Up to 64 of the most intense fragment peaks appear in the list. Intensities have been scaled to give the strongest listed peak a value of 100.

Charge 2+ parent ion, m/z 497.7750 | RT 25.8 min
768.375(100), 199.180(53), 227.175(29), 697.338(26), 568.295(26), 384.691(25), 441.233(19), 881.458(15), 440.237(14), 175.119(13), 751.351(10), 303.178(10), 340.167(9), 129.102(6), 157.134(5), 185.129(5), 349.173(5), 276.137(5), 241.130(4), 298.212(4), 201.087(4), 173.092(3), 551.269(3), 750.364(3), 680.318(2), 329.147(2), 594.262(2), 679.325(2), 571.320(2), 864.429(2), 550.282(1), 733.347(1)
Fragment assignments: 157.134 -> int(LA-CO), 173.092 -> int(AE-CO), 175.119 -> y1, 185.129 -> int(LA), 199.180 -> a2, 201.087 -> int(AE), 227.175 -> b2, 276.137 -> y4-NH3++, 298.212 -> b3, 303.178 -> y2, 329.147 -> int(AEQ), 340.167 -> y5-H2O++, 349.173 -> y5++, 384.691 -> y6++, 440.237 -> y3, 441.233 -> y7++, 550.282 -> y4-H2O, 551.269 -> y4-NH3, 568.295 -> y4, 679.325 -> y5-H2O, 680.318 -> y5-NH3, 697.338 -> y5, 750.364 -> y6-H2O, 751.351 -> y6-NH3, 768.375 -> y6, 864.429 -> y7-NH3, 881.458 -> y7
Sequences that fit:
1. LLAEQHQR: 99%
Modifications: none
Molecular formula: C42H71N15O13
Monoisotopic mass: 993.5356 Da
Mass error: -0.1 ppm
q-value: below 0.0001
From protein: SWI/SNF-related matrix-associated actin-dependent regulator of chromatin subfamily A-like protein 1 (SMARCAL1, Q9NZC9)
Location: 28-35
Neutral mass: 993.535 Da
Residues the ladder does not order: none

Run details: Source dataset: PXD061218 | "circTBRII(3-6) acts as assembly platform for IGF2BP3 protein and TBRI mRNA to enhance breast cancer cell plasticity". Origin (species): Homo sapiens. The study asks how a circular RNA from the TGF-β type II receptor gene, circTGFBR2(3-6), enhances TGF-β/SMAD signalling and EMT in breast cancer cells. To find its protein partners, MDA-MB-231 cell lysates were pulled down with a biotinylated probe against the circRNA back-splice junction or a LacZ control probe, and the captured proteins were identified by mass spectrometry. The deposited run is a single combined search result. Proteins were cut into peptides with trypsin. The measurements used Orbitrap Exploris 480 as the mass spectrometer and HCD for fragmentation.